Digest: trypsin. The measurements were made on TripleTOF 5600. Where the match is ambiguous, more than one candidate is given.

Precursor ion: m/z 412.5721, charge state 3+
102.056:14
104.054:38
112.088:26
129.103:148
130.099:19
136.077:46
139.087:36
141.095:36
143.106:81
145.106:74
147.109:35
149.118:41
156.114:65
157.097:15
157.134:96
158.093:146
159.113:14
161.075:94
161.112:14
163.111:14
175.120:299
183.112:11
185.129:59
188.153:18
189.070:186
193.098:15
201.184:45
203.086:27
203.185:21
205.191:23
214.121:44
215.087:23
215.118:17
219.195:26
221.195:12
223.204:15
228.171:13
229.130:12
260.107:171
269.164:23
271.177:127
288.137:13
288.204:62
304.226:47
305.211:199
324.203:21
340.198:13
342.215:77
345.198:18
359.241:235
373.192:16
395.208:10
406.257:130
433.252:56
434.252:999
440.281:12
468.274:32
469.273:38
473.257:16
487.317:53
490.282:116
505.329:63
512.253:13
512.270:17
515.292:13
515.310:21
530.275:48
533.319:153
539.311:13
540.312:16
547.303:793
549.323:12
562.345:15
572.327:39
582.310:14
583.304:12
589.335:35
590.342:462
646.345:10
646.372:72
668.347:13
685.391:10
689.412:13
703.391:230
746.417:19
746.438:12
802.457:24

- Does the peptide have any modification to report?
  Yes, it bears an iTRAQ 8-plex tag on the N-terminus.

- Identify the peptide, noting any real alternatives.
  [+304.2054]-EVGVGMALR (near certain, 99%)

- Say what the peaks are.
  102.056	imm E
104.054	imm M
112.088	imm R-NH3
129.103	int. VG-CO
157.097	int. VG
157.134	int. AL-CO
158.093	y1-NH3
161.075	int. GM-CO
175.120	y1
185.129	int. AL
189.070	int. GM
203.086	int. MA
214.121	int. GVG
260.107	int. GMA
271.177	y2-NH3
288.137	int. VGM
288.204	y2
305.211	cleaved tag
342.215	y3-NH3
359.241	y3
373.192	int. GMAL
406.257	a1
434.252	b1
473.257	y4-NH3
490.282	y4
505.329	a2
515.310	b2-H2O
530.275	y5-NH3
533.319	b2
547.303	y5
562.345	a3
572.327	b3-H2O
590.342	b3
646.372	y6
689.412	b4
703.391	y7
746.438	b5
802.457	y8

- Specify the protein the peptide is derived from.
  Fatty acid binding protein 5 (A0ABI7W789), residues 220 to 228; the same sequence is also encoded elsewhere (other genes: 2).

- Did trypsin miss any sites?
  No missed sites.

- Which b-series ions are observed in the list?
  b1, b2, b3, b4 and b5.